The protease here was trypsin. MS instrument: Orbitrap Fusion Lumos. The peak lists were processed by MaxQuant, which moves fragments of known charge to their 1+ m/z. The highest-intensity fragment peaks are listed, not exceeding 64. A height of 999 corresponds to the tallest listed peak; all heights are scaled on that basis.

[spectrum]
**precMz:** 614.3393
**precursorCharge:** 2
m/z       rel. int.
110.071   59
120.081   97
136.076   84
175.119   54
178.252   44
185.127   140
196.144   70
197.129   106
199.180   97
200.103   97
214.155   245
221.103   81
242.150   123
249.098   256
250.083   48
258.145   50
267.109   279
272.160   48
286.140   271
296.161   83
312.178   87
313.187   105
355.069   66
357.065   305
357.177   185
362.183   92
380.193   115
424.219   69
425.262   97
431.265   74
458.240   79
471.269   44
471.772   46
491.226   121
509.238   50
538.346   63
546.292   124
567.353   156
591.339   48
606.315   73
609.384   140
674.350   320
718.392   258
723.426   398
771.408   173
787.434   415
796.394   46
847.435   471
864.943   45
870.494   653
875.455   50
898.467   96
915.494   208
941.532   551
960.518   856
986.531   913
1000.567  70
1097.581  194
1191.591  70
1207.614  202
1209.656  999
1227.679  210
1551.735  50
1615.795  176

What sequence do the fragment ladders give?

Charge 2+ and m/z 614.3393 put the neutral mass of the precursor at 1226.664 Da.

y ions read from the C-terminal end; the starting point is water plus a proton (19.018):
y1 185.127: +166.109 = R(+10.01)
y3 431.265: +246.138 = possibly F + V (order not shown)
y4 546.292: +115.027 = D
y5 674.350: +128.058 = Q
y6 787.434: +113.084 = L/I
y7 915.494: +128.060 = Q
y8 986.531: +71.037 = A
Last y ion to MH+: 241.14 = possibly L/I + Q (order not shown)

Take a proton (1.007) as the start and read the b series from the N-terminus:
b2 242.150: +241.143 = possibly L/I + Q (order not shown)
b3 313.187: +71.037 = A

Partial sequence: <241.143>AQLQD<246.138>R(+10.01). Mass does not tell L from I, so L stands for either.

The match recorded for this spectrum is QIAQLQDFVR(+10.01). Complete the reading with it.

241.143 = QI (calculated 241.143)
246.138 = FV (calculated 246.137)
Total: 1226.665 Da calculated, 1226.664 Da from the precursor.

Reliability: secure, 99%
Assignments: y1 = 185.127, y3 = 431.265, y4 = 546.292, y5 = 674.350, y6 = 787.434, y7 = 915.494, y8 = 986.531, b2 = 242.150, b3 = 313.187, y7-NH3 = 898.467, b3-NH3 = 296.161, b4-NH3 = 424.219, a2 = 214.155, prec = 1227.679, LQD internal = 357.177, Imm-F = 120.081